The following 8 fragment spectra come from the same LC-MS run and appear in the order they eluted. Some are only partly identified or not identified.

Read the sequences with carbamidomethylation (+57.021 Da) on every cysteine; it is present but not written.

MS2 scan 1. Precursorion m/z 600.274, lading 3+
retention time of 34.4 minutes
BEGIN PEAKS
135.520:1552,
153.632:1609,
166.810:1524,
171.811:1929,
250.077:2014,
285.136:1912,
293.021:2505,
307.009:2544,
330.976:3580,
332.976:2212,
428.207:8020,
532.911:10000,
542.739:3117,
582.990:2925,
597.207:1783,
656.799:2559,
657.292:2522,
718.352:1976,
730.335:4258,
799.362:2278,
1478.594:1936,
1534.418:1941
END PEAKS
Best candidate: TTHFVEGGDHGNREDK [0.90]
PTMs: none | Elemental formula: C74H111N25O28 | Calculated monoisotopic mass: 1797.8030 Da | Matched intensity: 46% | Bonds covered: 6 of 15 | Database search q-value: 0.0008
Explained peaks:
y14+++	532.911
y7++	428.207
y13++	730.335
y10++	542.739
y12++	656.799
y6	718.352

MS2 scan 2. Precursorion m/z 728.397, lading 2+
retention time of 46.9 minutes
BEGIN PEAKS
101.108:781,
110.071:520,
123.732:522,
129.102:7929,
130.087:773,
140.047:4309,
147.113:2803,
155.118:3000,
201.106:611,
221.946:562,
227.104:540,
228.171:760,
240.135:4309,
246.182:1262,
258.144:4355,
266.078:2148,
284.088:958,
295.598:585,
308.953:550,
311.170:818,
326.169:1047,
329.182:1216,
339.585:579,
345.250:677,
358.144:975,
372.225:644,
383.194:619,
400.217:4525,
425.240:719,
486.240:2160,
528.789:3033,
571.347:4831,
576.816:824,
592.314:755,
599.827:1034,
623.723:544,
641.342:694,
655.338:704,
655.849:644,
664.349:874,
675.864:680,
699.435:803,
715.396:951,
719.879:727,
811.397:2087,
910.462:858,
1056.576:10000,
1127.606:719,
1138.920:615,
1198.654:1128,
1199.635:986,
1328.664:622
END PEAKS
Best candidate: KEAAPMEKPEVVK [0.99]
PTMs: none | Elemental formula: C64H110N16O20S | Calculated monoisotopic mass: 1454.7803 Da | Matched intensity: 72% | Bonds covered: 9 of 12 | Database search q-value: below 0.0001
Explained peaks:
y9	1056.576
y1-H2O	129.102
y5	571.347
b4	400.217
b2	258.144
b2-H2O	240.135
y9++	528.789
y1	147.113
int. PMEK	486.240
y2	246.182
b3	329.182
y11	1198.654
int. PEV	326.169
y11++	599.827
int. PME	358.144
y12++	664.349
b3-H2O	311.170
y6	699.435
a1	101.108
y1-NH3	130.087
y2-H2O	228.171
parent-NH3++	719.879
int. PEVV	425.240
y10	1127.606
b12++	655.338
y3	345.250
y12-NH3++	655.849
a4	372.225
b4-NH3	383.194
int. PE	227.104

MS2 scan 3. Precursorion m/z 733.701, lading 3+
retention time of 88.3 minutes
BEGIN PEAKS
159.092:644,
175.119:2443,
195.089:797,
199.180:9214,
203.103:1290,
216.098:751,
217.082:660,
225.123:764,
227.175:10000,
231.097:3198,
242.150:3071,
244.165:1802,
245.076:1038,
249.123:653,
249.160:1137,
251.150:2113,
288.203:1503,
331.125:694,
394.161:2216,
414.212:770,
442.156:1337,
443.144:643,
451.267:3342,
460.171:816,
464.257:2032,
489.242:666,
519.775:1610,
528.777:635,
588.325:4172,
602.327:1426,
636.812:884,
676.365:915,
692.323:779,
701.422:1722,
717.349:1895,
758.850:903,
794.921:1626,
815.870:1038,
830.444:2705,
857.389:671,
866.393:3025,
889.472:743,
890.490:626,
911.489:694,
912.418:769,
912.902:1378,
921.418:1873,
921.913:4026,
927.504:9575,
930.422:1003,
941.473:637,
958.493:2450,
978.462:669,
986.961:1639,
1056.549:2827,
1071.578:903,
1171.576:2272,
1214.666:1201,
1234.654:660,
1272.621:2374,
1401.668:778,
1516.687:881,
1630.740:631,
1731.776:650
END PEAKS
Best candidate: ILIQTNDETDEPELHYLR [0.99]
PTMs: none | Elemental formula: C96H151N25O34 | Calculated monoisotopic mass: 2198.0855 Da | Matched intensity: 73% | Bonds covered: 15 of 17 | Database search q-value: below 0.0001
Explained peaks:
b2	227.175
y7	927.504
a2	199.180
y4	588.325
y15-NH3++	921.913
y3	451.267
int. ET	231.097
int. IQ	242.150
y14++	866.393
y8	1056.549
y6	830.444
y1	175.119
y9	1171.576
int. LH	251.150
y7++	464.257
y15-H2O++	921.418
y16++	986.961
y8-H2O++	519.775
y2	288.203
int. ET-CO	203.103
y13++	815.870
int. DE	245.076
y15++	930.422
y12++	758.850
y10++	636.812
y12	1516.687
y11-H2O++	692.323
y11	1401.668
int. LHY	414.212
int. TN	216.098
int. TND	331.125
y14-H2O++	857.389
y16-NH3++	978.462
int. TD	217.082
y14	1731.776
y8++	528.777
y13	1630.740

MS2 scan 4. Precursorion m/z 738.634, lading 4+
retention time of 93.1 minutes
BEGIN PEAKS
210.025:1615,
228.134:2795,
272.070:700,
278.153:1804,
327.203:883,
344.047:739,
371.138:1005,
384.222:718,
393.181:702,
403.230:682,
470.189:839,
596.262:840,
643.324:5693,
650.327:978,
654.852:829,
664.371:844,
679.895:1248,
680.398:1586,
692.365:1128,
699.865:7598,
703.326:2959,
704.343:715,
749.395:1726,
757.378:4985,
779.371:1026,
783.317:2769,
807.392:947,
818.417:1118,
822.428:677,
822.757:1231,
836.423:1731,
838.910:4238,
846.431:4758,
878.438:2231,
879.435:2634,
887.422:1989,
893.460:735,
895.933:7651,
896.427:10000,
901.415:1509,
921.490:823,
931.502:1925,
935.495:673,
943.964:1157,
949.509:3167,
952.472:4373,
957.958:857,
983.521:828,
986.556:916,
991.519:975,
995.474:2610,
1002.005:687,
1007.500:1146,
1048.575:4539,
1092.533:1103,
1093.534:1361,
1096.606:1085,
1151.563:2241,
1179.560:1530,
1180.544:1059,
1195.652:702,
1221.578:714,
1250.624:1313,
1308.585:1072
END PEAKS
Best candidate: GIDVHQVSLVINYDLPSNRENYIHR [0.90]
PTMs: none | Elemental formula: C130H203N39O40 | Calculated monoisotopic mass: 2950.5050 Da | Matched intensity: 53% | Bonds covered: 10 of 24 | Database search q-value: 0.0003
Explained peaks:
y14++ iso1	896.427
y14++	895.933
y11++	699.865
y10++	643.324
y12++	757.378
b10	1048.575
y15++	952.472
y13++	838.910
b9	949.509
int. QV	228.134
y14-NH3++	887.422
b9-H2O	931.502
b8	836.423
b7	749.395
y15-NH3++	943.964
b8-H2O	818.417
b6	650.327
int. VIN	327.203
y16++	1002.005

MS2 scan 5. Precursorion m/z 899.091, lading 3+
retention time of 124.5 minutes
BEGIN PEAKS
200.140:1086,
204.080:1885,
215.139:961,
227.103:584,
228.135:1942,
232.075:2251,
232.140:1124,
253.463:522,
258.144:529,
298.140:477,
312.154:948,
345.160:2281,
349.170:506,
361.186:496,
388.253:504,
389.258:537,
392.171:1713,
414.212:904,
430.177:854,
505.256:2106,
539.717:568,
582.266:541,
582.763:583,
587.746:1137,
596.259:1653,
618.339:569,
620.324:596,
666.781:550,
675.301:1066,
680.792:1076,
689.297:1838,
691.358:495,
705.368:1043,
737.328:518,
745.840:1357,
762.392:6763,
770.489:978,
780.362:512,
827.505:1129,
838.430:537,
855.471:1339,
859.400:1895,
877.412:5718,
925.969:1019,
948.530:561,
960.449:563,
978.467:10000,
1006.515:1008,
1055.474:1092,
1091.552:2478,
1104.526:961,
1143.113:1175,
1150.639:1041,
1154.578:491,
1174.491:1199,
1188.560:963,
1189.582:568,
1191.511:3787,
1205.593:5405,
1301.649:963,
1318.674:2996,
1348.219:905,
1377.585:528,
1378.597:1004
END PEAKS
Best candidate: CALCDKTDNLWLNLTDGSILCGR [0.99]
PTMs: only the fixed ones | Elemental formula: C112H183N33O38S3 | Calculated monoisotopic mass: 2694.2564 Da | Matched intensity: 75% | Bonds covered: 15 of 22 | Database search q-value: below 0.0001
Explained peaks:
y9	978.467
y7	762.392
y8	877.412
y11	1205.593
b10	1191.511
y12	1318.674
y10	1091.552
b3	345.160
b2	232.075
y4	505.256
int. NL	228.135
b14++	859.400
a2	204.080
b11++	689.297
y3	392.171
b10++	596.259
b12++	745.840
b10-NH3	1174.491
b10-NH3++	587.746
y2	232.140
int. NL-CO	200.140
b11-NH3++	680.792
y6	705.368
y11-NH3	1188.560
y12-NH3	1301.649
int. LT	215.139
int. NLW	414.212
y5	618.339
b9++	539.717
y9-H2O	960.449
int. GSI	258.144
b11	1377.585
b12-NH3++	737.328

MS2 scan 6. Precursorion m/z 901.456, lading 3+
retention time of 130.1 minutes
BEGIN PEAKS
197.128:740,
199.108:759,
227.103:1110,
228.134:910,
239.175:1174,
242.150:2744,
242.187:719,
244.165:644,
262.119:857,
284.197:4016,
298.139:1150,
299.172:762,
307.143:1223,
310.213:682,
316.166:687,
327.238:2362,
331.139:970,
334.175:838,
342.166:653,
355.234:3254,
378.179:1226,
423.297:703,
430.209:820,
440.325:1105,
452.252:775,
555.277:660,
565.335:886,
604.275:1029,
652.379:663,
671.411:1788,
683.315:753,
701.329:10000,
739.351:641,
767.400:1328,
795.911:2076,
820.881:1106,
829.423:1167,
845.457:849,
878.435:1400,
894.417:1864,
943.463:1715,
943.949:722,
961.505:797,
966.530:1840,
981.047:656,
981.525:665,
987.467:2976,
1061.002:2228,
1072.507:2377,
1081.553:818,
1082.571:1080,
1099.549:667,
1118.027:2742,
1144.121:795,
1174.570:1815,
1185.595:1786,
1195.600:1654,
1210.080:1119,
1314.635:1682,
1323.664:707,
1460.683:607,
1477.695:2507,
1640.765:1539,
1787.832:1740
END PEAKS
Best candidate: LGLALNFSVFYYEIENKPPEACK [0.99]
PTMs: only the fixed ones | Elemental formula: C126H188N28O36S | Calculated monoisotopic mass: 2701.3462 Da | Matched intensity: 72% | Bonds covered: 18 of 22 | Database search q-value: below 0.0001
Explained peaks:
y6	701.329
b3	284.197
b4	355.234
y16++	987.467
int. GLA	242.150
y18++	1118.027
y12	1477.695
y9	1072.507
a4	327.238
y17++	1061.002
y14++	894.417
y19++	1174.570
y10	1185.595
y14	1787.832
y8	943.463
y11	1314.635
y13	1640.765
y3	378.179
y2	307.143
y7	829.423
int. PEA	298.139
y20++	1210.080
int. PE	227.103
y13++	820.881
y5	604.275
int. LN	228.134
b6-NH3	565.335
int. NF	262.119
int. FSV	334.175
int. KPPE	452.252
int. ALN	299.172
int. PE-CO	199.108
y6-H2O	683.315
y15++	943.949
int. FSV-H2O	316.166
y6-H2O++	342.166
y12++	739.351
y12-NH3	1460.683

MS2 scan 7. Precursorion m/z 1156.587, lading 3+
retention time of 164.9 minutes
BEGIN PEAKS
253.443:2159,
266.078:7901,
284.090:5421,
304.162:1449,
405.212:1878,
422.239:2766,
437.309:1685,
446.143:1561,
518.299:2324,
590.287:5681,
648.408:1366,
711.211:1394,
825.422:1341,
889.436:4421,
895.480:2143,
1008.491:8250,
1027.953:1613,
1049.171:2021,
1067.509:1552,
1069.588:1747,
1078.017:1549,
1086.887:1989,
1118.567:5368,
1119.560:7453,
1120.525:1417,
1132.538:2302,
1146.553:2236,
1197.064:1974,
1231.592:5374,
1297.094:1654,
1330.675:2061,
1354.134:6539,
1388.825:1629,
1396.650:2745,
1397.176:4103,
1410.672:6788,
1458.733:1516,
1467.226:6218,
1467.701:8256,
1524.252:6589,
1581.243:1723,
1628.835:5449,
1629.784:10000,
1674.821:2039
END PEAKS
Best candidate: NPPILLLDEATSALDTESEKVVQDALDAASEGR [0.90]
PTMs: none | Elemental formula: C147H243N39O57 | Calculated monoisotopic mass: 3466.7315 Da | Matched intensity: 41% | Bonds covered: 13 of 32 | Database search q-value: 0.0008
Explained peaks:
y27++	1410.672
y26++	1354.134
y28++	1467.226
y6	590.287
y31++	1628.835
y12	1231.592
y32+++	1118.567
y9	889.436
b4	422.239
b5-NH3	518.299
y11	1132.538
y13	1330.675
y16	1674.821
b4-NH3	405.212
int. PILL	437.309
y14	1458.733
b6	648.408

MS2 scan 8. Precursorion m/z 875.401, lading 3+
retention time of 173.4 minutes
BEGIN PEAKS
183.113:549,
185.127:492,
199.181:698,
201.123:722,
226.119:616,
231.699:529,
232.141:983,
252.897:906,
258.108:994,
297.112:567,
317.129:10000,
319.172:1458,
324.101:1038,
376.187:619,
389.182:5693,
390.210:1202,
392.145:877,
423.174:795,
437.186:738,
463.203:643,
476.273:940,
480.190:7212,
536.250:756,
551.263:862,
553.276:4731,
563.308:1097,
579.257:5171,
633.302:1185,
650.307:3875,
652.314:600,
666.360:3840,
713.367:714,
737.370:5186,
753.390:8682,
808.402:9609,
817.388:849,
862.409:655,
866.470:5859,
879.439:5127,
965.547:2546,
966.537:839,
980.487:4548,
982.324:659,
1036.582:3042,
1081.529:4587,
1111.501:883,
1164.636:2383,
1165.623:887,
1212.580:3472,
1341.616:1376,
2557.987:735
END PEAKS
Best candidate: LCYVALDFEQEM(ox)ETAASSSSLEK [0.75]; or LCYVALDFEQEM(ox)QTAASSSSLEK selected as M+1 [0.15]
Another sequence also explains some of the peaks.
Explained peaks, taking the likeliest candidate:
y8	808.402
y7	737.370
y9	879.439
y10	980.487
y6-NH3	633.302
y5	563.308
y4	476.273
b9	1111.501
int. DFE	392.145
b7-H2O	817.388
b4	536.250
b3	437.186
y9-NH3	862.409
int. LDF	376.187

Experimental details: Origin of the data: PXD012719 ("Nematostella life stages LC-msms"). The material is from Nematostella vectensis. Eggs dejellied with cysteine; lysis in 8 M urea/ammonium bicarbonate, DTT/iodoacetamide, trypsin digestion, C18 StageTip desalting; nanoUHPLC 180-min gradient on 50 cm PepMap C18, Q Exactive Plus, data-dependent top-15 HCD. For digestion, trypsin was used. The data were collected using HCD fragmentation.